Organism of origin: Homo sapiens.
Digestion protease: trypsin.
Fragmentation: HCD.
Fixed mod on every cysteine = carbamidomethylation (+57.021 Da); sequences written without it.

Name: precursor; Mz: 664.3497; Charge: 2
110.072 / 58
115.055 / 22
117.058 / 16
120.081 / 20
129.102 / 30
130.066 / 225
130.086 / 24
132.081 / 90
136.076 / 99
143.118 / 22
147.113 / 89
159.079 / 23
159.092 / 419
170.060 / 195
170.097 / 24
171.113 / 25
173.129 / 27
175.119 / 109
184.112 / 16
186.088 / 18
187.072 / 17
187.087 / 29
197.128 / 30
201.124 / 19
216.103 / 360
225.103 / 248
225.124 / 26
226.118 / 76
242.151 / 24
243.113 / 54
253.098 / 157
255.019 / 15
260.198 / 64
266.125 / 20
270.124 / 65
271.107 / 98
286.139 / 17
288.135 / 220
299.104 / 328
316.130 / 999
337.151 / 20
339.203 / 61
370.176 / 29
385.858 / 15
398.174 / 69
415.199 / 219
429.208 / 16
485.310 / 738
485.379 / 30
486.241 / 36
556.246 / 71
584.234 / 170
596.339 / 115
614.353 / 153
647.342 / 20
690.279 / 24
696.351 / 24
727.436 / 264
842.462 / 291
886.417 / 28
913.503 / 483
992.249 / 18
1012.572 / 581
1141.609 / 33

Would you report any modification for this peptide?
Reportable modification: yes; deamidation on Q7.

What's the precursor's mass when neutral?
Evaluating 2 × (m/z − 1.00728) gives 1326.685 Da.

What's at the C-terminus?
K (lysine).

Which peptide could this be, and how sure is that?
WEVADLQ(deam)PQLK
Estimated confidence: confident

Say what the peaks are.
y1-18 = 129.10, y1-17 = 130.09, internal-VA-28 = 143.12, y1 = 147.11, internal-AD-28 = 159.08, immonium W = 159.09, internal-VA = 171.11, internal-AD = 187.07, internal-PQ = 226.12, internal-QL = 242.15, y2 = 260.20, internal-VAD = 286.14, a2 = 288.14, b2 = 316.13, internal-PQL = 339.20, b3 = 415.20, y4 = 485.31, b4 = 486.24, y5 = 614.35, y6 = 727.44, y7 = 842.46, y8 = 913.50, y9 = 1012.57, y10 = 1141.61

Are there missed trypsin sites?
No missed cleavages.

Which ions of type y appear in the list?
y1, y2, y4, y5, y6, y7, y8, y9 and y10.